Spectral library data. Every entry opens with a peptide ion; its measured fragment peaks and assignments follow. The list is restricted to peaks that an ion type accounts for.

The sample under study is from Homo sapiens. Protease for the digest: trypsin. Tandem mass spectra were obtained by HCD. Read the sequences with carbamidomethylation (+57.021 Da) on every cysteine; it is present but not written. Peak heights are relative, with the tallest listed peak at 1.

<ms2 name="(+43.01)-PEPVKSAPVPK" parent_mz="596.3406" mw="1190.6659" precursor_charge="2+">
<MZ>101.108 102.055 113.071 129.102 130.087 141.066 147.113 226.155 244.166 270.108 325.224 355.198 367.162 440.289 461.790 483.294 598.359 726.455 752.399 922.573</MZ>
<i>0.065 0.161 0.229 1.000 0.133 0.382 0.312 0.251 0.975 0.071 0.098 0.052 0.064 0.066 0.135 0.127 0.072 0.080 0.056 0.150</i>
<ann>"imm K" "imm E" "a1" "y1-H2O" "y1-NH3" "b1" "y1" "y2-H2O" "y2" "b2" "y3-H2O" "int(SAPV)" "b3" "y4" "y9^2" "int(PVKSA)" "y6" "y7" "b7" "y9"</ann>
</ms2>
Confidence: 0.99

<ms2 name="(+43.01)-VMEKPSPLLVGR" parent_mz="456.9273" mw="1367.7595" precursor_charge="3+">
<MZ>102.056 112.087 115.087 129.102 129.112 157.097 158.093 167.081 175.119 183.149 185.092 185.165 211.144 213.160 215.114 232.140 246.127 274.122 314.182 324.228 327.717 331.209 355.197 397.697 403.164 444.293 508.312 557.378 628.310 654.429 715.341 820.503 838.515</MZ>
<i>0.107 0.059 0.138 1.000 0.035 0.086 0.140 0.037 0.421 0.165 0.084 0.206 0.142 0.058 0.196 0.247 0.035 0.279 0.092 0.037 0.097 0.547 0.066 0.055 0.078 0.870 0.034 0.295 0.036 0.397 0.095 0.064 0.860</i>
<ann>"imm E" "imm R-NH3" "a1" "int(VG-CO)" "imm R" "int(VG)" "y1-NH3" "int(PS-H2O)" "y1" "int(PL-CO)" "int(PS)" "int(LV-CO)" "int(PL)" "int(LV)" "y2-NH3" "y2" "a2" "b2" "y3-NH3" "int(PLL)" "y6^2" "y3" "int(EKP)" "b7-H2O^2" "b3" "y4" "int(PSPLL)" "y5" "b5" "y6" "b6" "y8-H2O" "y8"</ann>
</ms2>
Confidence: 0.99

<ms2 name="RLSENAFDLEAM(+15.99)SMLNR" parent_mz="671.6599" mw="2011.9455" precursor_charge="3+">
<MZ>102.056 120.081 175.119 201.124 243.134 289.163 402.246 458.713 467.226 523.768 533.288 588.290 600.310 620.319 703.355 767.353 774.393 818.415 838.393 903.434 933.444 967.433 1046.526 1080.515 1175.571</MZ>
<i>0.102 0.412 0.105 0.082 0.060 0.048 0.238 0.048 0.074 0.066 0.076 0.057 0.098 0.533 0.088 0.301 0.188 0.218 0.416 0.062 1.000 0.106 0.234 0.065 0.162</i>
<ann>"imm E" "imm F" "y1" "int(LS)" "int(LE)" "y2" "y3" "b8-NH3^2" "b8^2" "b9^2" "y4" "b10^2" "b5" "y5" "y6-CH4SO" "y6" "y7-CH4SO" "b7" "y7" "y8-CH4SO" "b8" "y8" "b9" "y9" "b10"</ann>
</ms2>
Confidence: 0.99

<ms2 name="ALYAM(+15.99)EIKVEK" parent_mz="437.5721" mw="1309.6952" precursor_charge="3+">
<MZ>102.055 129.102 130.086 136.075 147.112 157.133 185.128 201.122 207.112 219.079 229.117 235.107 242.185 258.142 276.154 277.084 348.122 375.222 382.142 390.167 414.744 446.742 450.264 470.295 482.263 503.316 511.182 563.791 616.401 727.431 745.445 828.477 899.520 963.507</MZ>
<i>0.048 0.515 0.180 1.000 0.236 0.786 0.101 0.050 0.306 0.040 0.050 0.098 0.050 0.091 0.087 0.055 0.065 0.083 0.035 0.036 0.060 0.057 0.081 0.046 0.099 0.130 0.035 0.038 0.068 0.036 0.136 0.094 0.069 0.038</i>
<ann>"imm E" "y1-H2O" "y1-NH3" "imm Y" "y1" "a2" "b2" "int(VE-CO)" "int(YA-CO)" "int(AM(+15.99))" "int(VE)" "int(YA)" "int(IK)" "y2-H2O" "y2" "int(M(+15.99)E)" "int(AM(+15.99)E)" "y3" "int(YAM(+15.99))" "int(M(+15.99)EI)" "y7-CH4SO^2" "y7^2" "y8-CH4SO^2" "int(EIKV)" "y8^2" "y4" "int(YAM(+15.99)E)" "y9^2" "y5" "y6-H2O" "y6" "y7-CH4SO" "y8-CH4SO" "y8"</ann>
</ms2>
Confidence: 0.99